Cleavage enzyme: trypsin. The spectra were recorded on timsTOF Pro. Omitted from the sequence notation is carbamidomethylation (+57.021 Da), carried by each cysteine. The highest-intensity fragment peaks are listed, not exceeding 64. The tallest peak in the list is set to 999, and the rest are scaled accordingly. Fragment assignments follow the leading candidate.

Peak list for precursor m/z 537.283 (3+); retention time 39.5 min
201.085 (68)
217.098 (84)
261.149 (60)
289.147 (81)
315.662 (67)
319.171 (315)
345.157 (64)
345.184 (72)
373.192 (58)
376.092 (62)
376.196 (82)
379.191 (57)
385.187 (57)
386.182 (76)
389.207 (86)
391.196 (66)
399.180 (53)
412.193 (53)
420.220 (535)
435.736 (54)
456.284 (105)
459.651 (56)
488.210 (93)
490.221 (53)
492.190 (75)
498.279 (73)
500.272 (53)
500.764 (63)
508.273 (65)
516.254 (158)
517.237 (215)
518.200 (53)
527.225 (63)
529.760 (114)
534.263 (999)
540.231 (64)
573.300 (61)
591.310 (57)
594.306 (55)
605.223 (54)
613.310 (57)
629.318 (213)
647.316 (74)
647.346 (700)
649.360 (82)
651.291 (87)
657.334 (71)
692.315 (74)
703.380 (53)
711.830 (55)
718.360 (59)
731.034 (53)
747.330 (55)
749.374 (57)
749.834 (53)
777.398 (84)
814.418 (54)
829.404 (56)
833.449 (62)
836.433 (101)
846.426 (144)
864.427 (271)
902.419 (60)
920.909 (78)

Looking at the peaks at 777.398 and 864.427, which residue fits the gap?
The residue mass of serine (S) is 87.032, which matches the gap of 87.029.

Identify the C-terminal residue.
Arginine (R).

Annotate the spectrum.
| m/z | ion |
|---|---|
| 319.17 | y3 +SGR |
| 420.22 | y4 +T |
| 534.26 | y5 +N |
| 647.35 | y6 +L |
| 833.45 | y8 +SV |
| 777.40 | b6 |
| 864.43 | b7 +S |
| 718.36 | b13++ |
| 516.25 | y5-H2O |
| 517.24 | y5-NH3 |
| 315.66 | y6-NH3++ |
| 846.43 | b7-H2O |
| 836.43 | a7 |
| 391.20 | KDF internal |

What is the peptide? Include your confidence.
{"LKDFWSSVLNTSGR": 0.98}

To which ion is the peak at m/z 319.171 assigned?
That's y3 at m/z 319.171, in other words the last 3 residues (SGR), charge 1+.

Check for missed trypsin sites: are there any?
The peptide has 1, after K2.

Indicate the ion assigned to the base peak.
m/z 534.263: y5, the last 5 residues (NTSGR), charge 1+.